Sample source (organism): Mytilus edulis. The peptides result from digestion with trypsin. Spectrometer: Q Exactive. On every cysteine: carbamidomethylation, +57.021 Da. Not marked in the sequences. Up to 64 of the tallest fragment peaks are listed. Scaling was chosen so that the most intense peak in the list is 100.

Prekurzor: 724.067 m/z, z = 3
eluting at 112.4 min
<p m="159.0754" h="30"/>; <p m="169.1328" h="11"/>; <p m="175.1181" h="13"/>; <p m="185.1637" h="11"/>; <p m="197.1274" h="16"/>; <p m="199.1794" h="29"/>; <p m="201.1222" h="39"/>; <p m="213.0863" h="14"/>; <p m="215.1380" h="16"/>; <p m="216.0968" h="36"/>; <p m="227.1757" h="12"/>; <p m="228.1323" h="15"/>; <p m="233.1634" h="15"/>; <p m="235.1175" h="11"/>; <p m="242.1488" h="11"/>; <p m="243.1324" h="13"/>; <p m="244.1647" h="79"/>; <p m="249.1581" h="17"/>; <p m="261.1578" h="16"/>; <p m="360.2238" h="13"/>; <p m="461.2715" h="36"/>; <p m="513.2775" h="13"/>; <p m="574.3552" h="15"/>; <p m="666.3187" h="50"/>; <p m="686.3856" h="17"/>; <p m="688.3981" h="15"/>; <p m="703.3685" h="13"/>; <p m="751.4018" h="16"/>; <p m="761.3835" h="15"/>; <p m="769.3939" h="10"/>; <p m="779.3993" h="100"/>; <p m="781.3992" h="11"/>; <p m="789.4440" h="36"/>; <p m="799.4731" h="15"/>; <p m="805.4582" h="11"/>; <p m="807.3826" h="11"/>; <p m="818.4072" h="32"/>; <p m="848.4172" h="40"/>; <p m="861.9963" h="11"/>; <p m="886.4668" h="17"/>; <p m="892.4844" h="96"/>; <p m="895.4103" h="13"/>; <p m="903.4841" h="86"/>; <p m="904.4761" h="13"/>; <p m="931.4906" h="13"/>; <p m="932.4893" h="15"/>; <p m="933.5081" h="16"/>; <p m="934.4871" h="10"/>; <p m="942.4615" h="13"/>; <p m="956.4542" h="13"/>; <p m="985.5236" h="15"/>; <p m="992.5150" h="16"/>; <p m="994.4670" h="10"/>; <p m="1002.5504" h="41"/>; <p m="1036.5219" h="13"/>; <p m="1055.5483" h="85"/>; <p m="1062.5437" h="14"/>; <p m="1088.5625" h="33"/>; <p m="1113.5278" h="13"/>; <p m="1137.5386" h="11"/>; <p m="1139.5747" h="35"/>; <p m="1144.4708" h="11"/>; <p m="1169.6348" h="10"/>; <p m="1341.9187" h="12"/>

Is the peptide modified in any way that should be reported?
The answer is no.

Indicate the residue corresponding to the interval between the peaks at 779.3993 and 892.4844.
Here the gap is 113.0851, a match for leucine or isoleucine (L/I) with its residue mass of 113.0841.

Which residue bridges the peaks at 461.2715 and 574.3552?
Gap of 113.0837 observed, consistent with residue mass 113.0841 for leucine or isoleucine (L/I).

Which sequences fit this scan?
* LAHQTDLLYLVNTNLTNVK (confidence 99%)

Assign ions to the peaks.
ion	m/z
y3	360.22
y4	461.27
y5	574.36
y6	688.40
y7	789.44
y8	903.48
y9	1002.55
b6	666.32
b7	779.40
b8	892.48
b9	1055.55
y8-NH3	886.47
y9-NH3	985.52
b7-H2O	761.38
int LT-H2O	197.13
int LL-CO	199.18
int LT	215.14
int NT	216.10
int LL	227.18
int NL	228.13